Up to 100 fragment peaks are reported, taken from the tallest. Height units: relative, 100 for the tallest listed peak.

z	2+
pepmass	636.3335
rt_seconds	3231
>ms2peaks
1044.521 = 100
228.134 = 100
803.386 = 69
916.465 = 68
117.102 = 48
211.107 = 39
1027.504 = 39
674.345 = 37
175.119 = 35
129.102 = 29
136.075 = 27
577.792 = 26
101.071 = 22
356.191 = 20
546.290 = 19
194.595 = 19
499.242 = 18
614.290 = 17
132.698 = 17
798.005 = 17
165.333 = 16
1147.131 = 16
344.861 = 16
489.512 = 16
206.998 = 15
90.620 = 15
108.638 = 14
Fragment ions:
m/z 101.071: immonium Q
m/z 175.119: y1
m/z 211.107: b2-17
m/z 228.134: b2
m/z 356.191: b3
m/z 546.290: y4
m/z 577.792: y9-18^2+
m/z 674.345: y5
m/z 803.386: y6
m/z 916.465: y7
m/z 1027.504: y8-17
m/z 1044.521: y8
Ranked matches:
  VQQLEQEIER, probability 99%
Mods: none
Molecular formula: C53H90N16O20
Calculated monoisotopic mass: 1270.6517 Da
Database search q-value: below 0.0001
Protein: DNA-directed DNA polymerase (BATR1942_18705, A0ABM5M3C9)
Precursor neutral mass: 1270.652 Da
Order not fixed by the main ion series: V1-Q2, E7-E9

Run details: Species: Bacillus atrophaeus ATCC 9372. Sample details: strain: ATCC 9372; material: spores; extract: SDS-PAGE single band, trypsin digest. Proteins were subjected to digestion with trypsin. Instrument of acquisition: Q Exactive HF.